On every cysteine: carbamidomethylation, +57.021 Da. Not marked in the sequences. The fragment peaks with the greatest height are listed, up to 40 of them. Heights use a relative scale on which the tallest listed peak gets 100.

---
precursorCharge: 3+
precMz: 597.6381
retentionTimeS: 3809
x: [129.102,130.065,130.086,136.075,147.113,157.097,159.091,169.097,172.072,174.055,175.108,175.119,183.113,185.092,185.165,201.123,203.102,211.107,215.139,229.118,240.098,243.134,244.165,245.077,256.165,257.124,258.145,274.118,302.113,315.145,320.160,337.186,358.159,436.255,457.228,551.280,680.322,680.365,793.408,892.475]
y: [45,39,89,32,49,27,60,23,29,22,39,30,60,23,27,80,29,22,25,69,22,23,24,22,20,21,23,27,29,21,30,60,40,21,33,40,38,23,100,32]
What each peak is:
y1-H2O 129.102
y1-NH3 130.086
y1 147.113
Imm-W 159.091
y2++ 169.097
a2 201.123
b2-H2O 211.107
int. LE-CO 215.139
b2 229.118
int. LE 243.134
int. ED 245.077
int. QQ 257.124
int. DW-CO 274.118
int. DW 302.113
int. WQ 315.145
y2-NH3 320.160
y2 337.186
int. LED 358.159
y3 436.255
b4 457.228
y4 551.280
y5 680.322
y6 793.408
y7 892.475
Best candidate: EVIDWQQVLEDVW(kyn)K (confidence 90%)
Elemental formula: C82H123N19O26 | Calculated mass: 1789.8887 Da | Precursor error: +2.1 ppm | Explained intensity: 68% | Source protein: MazG family protein (COPRO5265_0540, B5Y801) | Precursor neutral mass: 1789.892 Da

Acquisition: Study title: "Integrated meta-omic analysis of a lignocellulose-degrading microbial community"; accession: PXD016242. Experimental condition: organism: SEM1b microbial consortium (Ruminiclostridium thermocellum, Coprothermobacter proteolyticus, Methanothermobacter thermautotrophicus and others); material: cells from culture; medium: spruce cellulose medium; time: 18 h. Proteolytic enzyme: trypsin. The instrument in this experiment was Q Exactive; ions were fragmented by HCD.